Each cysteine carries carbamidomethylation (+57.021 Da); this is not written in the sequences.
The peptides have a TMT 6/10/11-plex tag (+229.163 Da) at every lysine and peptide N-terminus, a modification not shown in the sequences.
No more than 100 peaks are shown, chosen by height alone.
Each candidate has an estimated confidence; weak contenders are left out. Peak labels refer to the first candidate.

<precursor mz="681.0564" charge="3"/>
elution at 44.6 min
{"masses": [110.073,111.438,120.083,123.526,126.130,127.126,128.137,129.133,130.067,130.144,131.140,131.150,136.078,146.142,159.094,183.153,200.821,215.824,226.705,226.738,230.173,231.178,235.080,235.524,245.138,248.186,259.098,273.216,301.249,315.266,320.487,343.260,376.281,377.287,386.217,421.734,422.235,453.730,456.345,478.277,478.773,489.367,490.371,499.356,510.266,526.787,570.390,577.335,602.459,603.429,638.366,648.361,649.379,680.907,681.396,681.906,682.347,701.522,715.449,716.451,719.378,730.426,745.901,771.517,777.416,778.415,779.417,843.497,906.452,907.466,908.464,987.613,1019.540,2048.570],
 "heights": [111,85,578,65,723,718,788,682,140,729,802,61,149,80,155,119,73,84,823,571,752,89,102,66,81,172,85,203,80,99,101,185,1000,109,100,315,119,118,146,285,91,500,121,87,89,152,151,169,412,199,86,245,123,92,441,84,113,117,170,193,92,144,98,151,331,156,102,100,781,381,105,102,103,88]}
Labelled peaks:
mz,ion
120.083,imm F
126.130,reporter
127.126,reporter
128.137,reporter
129.133,reporter
130.144,reporter
131.140,reporter
131.150,reporter
230.173,tag ion
231.178,tag ion iso1
376.281,y1
377.287,y1 iso1
489.367,y2
490.371,y2 iso1
602.459,y3
648.361,b4
701.522,y4
777.416,b5
778.415,b5 iso1
779.417,b5 iso2
906.452,b6
907.466,b6 iso1
908.464,b6 iso2
1019.540,b7
Peptide: EFAAEEISSM(ox)VLIK, probability 99%
PTMs: oxidation on M10 | Chemical formula: C86[13C]8H155N17[15N]2O28S | Error: +12.5 ppm | Bond coverage: 8 of 13 | Precursor neutral mass: 2040.147 Da | Order not fixed by the main ion series: E1-A4, S8-M10

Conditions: Sample organism: Arabidopsis thaliana. Recorded for this sample: material: whole seedlings. The protease here was trypsin. Instrument used: Q Exactive. Fragmentation used: HCD.